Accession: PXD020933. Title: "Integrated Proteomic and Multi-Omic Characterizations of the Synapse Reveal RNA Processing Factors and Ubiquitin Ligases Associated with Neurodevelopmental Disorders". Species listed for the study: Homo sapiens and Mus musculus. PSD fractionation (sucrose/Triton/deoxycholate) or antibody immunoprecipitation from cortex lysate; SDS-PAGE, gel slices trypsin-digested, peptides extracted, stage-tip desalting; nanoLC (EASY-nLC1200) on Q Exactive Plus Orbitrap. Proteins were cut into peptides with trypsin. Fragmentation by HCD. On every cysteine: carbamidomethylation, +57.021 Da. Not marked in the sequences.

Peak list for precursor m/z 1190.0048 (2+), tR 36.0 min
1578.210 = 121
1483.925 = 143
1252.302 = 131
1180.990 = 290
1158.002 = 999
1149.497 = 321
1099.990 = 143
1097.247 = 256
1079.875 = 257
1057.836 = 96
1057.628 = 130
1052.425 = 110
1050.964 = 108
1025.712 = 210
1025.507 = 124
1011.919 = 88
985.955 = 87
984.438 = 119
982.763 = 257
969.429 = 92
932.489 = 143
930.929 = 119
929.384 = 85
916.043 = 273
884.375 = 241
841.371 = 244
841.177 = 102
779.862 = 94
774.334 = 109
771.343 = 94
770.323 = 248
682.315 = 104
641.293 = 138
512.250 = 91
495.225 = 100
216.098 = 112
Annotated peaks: 512.25 -> y3 | 641.29 -> y4 | 841.37 -> y6 | 969.43 -> y7 | 216.10 -> b2 | 682.32 -> b6 | 884.38 -> b8 | 495.23 -> y3-NH3 | 1158.00 -> precursor-CH4SO^2 | 1180.99 -> precursor-H2O^2
Potential peptides:
1. SQLESHSDQNM(+15.99)HQAEEW(+31.99)FK | tentative, 40%
2. something else | tentative, 60%
Precursor neutral mass: 2377.995 Da